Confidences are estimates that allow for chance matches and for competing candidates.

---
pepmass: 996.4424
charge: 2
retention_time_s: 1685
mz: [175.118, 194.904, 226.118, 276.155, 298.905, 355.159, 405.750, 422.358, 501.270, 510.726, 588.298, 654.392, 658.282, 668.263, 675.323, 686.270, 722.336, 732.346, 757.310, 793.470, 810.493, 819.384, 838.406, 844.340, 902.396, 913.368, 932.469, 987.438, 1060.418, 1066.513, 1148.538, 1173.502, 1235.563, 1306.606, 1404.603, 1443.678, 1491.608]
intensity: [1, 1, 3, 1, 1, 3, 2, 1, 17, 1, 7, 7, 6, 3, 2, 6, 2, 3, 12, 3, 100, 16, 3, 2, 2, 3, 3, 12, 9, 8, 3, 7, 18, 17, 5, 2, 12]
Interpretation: STEGSSHASSEISGSSPQEK - 0.99
Modifications: none | Monoisotopic mass: 1990.8716 Da | Share of listed intensity explained: 58% | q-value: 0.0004
Fragment annotation:
* 1235.563 = y12
* 501.270 = y4
* 1306.606 = y13
* 819.384 = y8
* 1491.608 = b16
* 987.438 = parent-18(2+)
* 757.310 = b8
* 1060.418 = b11
* 588.298 = y5
* 1173.502 = b12
* 658.282 = a7
* 686.270 = b7
* 1404.603 = b15
* 1148.538 = y11
* 668.263 = b7-18
* 226.118 = int(PQ)
* 732.346 = y7
* 913.368 = b10-18
* 932.469 = y9
* 355.159 = int(PQE)
* 902.396 = y18(2+)
* 844.340 = b9
* 675.323 = y6
* 722.336 = y14(2+)
* 1443.678 = y14
* 276.155 = y2

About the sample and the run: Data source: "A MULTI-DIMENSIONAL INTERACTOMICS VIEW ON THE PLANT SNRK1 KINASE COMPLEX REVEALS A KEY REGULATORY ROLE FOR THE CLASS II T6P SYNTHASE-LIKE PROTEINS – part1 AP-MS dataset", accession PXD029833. The origin of the sample is Arabidopsis thaliana. Cleaved with trypsin.